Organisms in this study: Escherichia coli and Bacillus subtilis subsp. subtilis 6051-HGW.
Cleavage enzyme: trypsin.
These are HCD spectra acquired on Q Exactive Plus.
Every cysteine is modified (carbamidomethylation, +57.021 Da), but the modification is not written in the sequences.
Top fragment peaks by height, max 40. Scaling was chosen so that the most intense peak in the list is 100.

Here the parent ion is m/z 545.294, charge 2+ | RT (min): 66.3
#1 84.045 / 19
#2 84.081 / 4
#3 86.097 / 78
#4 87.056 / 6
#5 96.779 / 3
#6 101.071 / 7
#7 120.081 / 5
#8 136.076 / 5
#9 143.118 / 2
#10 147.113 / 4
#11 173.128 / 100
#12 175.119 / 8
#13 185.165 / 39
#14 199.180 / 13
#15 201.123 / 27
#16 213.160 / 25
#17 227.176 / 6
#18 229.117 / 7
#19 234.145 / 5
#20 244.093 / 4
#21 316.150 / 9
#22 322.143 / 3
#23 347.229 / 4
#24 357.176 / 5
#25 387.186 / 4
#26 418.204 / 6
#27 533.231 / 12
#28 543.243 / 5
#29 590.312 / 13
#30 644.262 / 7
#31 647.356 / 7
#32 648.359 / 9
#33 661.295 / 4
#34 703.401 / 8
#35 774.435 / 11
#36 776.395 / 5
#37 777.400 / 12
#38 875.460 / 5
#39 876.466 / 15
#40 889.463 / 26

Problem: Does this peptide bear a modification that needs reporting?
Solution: The answer is no.

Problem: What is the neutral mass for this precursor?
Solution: By the relation M = (m/z − 1.00728) × 2, M is 1088.573 Da.

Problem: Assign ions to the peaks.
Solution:
147.113 → y1+ +K
234.145 → y2+ +S
347.229 → y3+ +L
590.312 → y5+ +NE
703.401 → y6+ +I
774.435 → y7+ +A
889.463 → y8+ +D
201.123 → b2+ +SL
316.150 → b3+ +D
387.186 → b4+ +A
173.128 → a2+
229.117 → internal LD
244.093 → internal NE
357.176 → internal INE
84.045 → imm. E-H2O
84.081 → imm. K-NH3
86.097 → imm. L/I
87.056 → imm. N

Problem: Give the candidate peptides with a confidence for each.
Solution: SLDAINELSK (very high)

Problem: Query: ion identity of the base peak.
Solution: m/z 173.128 is identified as a2+, representing the first 2 residues (SL), charge 1+, minus CO.

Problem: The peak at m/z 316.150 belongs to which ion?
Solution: Ion: b3+. m/z: 316.150. Corresponds to the first 3 residues (SLD), charge 1+.